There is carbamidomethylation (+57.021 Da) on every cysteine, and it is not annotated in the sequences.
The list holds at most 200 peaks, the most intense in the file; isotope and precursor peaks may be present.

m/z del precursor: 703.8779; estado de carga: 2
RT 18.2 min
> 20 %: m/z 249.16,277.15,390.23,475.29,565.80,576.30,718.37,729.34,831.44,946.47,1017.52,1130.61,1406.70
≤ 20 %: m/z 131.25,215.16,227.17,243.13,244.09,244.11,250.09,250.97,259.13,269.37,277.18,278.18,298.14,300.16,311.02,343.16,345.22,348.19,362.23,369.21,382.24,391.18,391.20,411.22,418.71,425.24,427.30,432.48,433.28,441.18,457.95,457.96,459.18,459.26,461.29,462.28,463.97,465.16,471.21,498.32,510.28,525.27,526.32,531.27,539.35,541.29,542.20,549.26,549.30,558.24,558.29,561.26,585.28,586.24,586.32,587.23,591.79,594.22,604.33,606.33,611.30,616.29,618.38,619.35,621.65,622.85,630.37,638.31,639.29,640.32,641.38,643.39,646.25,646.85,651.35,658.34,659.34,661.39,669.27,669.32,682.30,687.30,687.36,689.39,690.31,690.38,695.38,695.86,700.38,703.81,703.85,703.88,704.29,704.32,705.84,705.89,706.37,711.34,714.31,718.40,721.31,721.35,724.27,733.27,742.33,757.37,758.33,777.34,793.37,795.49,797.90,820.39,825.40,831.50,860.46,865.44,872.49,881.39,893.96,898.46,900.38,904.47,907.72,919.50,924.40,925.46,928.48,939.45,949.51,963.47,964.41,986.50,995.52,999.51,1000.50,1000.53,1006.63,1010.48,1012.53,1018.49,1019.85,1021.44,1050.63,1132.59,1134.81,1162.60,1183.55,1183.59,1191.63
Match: YLIADLNENTLK
P(correct): 99%
Lower-ranked matches: none in contention
Modified residues: none; Calculated mass: 1405.7453 Da; Error: -2.9 ppm; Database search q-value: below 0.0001; Protein's organism: Saccharomyces cerevisiae; Residues the ladder does not order: Y1-L2, N9-K12
Interpreted peaks: 227.17 (LI internal), 244.09 (NE internal), 249.16 (a2), 277.15 (b2), 300.16 (IAD internal), 390.23 (b3), 459.18 (NENT internal), 471.21 (LNEN internal), 475.29 (y4), 558.29 (b5-H2O), 565.80 (y10^2), 576.30 (b5), 586.32 (y5-H2O), 604.33 (y5), 661.39 (a6), 689.39 (b6), 690.38 (b6 M+1), 695.38 (prec-NH3^2), 703.88 (prec^2), 718.37 (y6), 831.44 (y7), 928.48 (y8-H2O), 946.47 (y8), 999.51 (y9-H2O), 1000.50 (y9-NH3), 1017.52 (y9), 1130.61 (y10)

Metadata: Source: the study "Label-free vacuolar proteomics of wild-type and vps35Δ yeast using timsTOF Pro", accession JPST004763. The sample under study is from Saccharomyces cerevisiae. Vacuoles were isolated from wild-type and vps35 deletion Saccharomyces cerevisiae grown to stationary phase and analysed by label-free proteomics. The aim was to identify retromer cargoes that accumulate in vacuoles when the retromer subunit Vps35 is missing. Conditions of this sample: strain: BY4741; material: isolated vacuoles; genotype: vps35 deletion; time: stationary phase. Peptides were produced with trypsin as the protease. Data were collected on timsTOF Pro.